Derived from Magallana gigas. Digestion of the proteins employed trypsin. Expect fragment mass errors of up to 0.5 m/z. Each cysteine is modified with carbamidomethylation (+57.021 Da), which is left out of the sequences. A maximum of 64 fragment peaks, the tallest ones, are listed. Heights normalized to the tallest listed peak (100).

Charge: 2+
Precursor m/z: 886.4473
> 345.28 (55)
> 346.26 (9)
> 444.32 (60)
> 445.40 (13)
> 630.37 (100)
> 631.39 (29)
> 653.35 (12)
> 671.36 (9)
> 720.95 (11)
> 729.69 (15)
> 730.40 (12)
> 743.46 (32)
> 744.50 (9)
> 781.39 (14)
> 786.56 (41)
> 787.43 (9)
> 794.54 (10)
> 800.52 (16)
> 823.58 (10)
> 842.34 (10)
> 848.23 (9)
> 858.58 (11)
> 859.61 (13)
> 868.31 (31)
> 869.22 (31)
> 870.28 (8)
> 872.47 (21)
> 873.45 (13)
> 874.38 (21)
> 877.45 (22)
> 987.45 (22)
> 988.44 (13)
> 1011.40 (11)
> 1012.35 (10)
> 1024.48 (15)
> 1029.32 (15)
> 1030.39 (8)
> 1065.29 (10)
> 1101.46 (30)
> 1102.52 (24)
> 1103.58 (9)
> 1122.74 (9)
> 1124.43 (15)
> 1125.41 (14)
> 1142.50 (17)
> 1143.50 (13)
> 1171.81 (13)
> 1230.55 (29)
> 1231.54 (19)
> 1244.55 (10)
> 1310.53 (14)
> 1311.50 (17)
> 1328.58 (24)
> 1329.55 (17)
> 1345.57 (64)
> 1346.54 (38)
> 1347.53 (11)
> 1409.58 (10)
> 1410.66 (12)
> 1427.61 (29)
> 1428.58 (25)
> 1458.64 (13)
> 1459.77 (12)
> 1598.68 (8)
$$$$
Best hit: EALLDENDELWVGLR (confidence 99%)
Molecular formula: C78H122N20O27
Monoisotopic mass: 1770.8788 Da
Backbone bonds with an ion: 11 of 14
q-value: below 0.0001
Order not fixed by the main ion series: E1-A2, G13-R15
Peaks accounted for: y3 345.28, y4 444.32, y4 M+1 445.40, y5 630.37, y5 M+1 631.39, b6-H2O 653.35, b6 671.36, y6 743.46, y6 M+1 744.50, y13++ 786.56, y7 872.47, y7 M+1 873.45, prec-H2O++ 877.45, y8 987.45, y8 M+1 988.44, b9-H2O 1011.40, b9 1029.32, b9 M+1 1030.39, y9 1101.46, y9 M+1 1102.52, b10-H2O 1124.43, b10 1142.50, b10 M+1 1143.50, y10 1230.55, y10 M+1 1231.54, b11-H2O 1310.53, b11-NH3 1311.50, b11 1328.58, b11 M+1 1329.55, y11 1345.57, y11 M+1 1346.54, b12-H2O 1409.58, b12-NH3 1410.66, b12 1427.61, b12 M+1 1428.58, y12 1458.64, y12 M+1 1459.77